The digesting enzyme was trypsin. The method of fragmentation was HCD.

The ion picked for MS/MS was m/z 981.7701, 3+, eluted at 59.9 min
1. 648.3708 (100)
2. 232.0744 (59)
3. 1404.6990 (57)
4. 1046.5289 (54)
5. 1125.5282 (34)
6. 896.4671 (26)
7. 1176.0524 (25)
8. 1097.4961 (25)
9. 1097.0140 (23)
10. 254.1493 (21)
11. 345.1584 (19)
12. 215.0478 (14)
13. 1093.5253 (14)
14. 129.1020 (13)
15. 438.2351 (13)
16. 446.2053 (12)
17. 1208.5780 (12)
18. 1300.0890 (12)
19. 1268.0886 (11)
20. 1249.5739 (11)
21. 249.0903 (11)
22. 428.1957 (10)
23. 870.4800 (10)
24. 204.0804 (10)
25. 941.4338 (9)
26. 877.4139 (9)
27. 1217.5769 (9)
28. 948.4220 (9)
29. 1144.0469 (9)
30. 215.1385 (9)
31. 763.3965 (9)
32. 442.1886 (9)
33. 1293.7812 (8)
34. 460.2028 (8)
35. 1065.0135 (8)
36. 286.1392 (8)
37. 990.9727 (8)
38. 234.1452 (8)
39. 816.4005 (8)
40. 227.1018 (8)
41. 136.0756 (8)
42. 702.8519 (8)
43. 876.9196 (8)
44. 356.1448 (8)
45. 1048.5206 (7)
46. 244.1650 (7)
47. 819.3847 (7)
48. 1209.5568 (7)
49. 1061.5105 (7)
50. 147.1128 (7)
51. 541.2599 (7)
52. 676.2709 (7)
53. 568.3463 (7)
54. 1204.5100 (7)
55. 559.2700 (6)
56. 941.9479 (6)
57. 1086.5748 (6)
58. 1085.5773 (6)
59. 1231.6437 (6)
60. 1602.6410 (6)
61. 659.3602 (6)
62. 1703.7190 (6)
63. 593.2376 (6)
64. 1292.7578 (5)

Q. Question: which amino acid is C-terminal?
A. That is lysine (K).

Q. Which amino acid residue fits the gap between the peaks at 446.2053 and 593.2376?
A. Delta = 147.0323; match: methionine (M) with oxidation (residue mass 147.0354).

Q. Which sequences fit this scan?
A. AC(cam)LTM(ox)TGPDVETGSEM(ox)GKPWDPLGFSK
Chance of being right: 90%

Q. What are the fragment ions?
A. 129.1020 -> y1-18, 147.1128 -> y1, 204.0804 -> a2, 215.1385 -> int. LT, 232.0744 -> b2, 234.1452 -> y2, 249.0903 -> int. TM(ox), 345.1584 -> b3, 428.1957 -> b4-18, 438.2351 -> y4, 446.2053 -> b4, 593.2376 -> b5, 648.3708 -> y6, 676.2709 -> b6-18, 763.3965 -> y7, 876.9196 -> y16^2, 877.4139 -> y16^2+i, 941.4338 -> y17^2, 990.9727 -> y18^2, 1046.5289 -> y9, 1065.0135 -> y20-64^2, 1093.5253 -> y21-64^2, 1097.0140 -> y20^2, 1125.5282 -> y21^2, 1144.0469 -> y22-64^2, 1176.0524 -> y22^2, 1231.6437 -> y11, 1249.5739 -> y23^2, 1268.0886 -> y24-64^2, 1300.0890 -> y24^2

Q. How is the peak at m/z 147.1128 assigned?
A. Ion: y1. m/z: 147.1128. Corresponds to the last residue (K), charge 1+.

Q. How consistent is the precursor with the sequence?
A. The m/z calculates to 981.7785, so the error is -8.5 ppm.

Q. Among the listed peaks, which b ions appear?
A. b2, b3, b4 and b5.

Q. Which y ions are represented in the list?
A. y1, y2, y4, y6, y7, y9, y11, y16, y17, y18, y20, y21, y22, y23 and y24.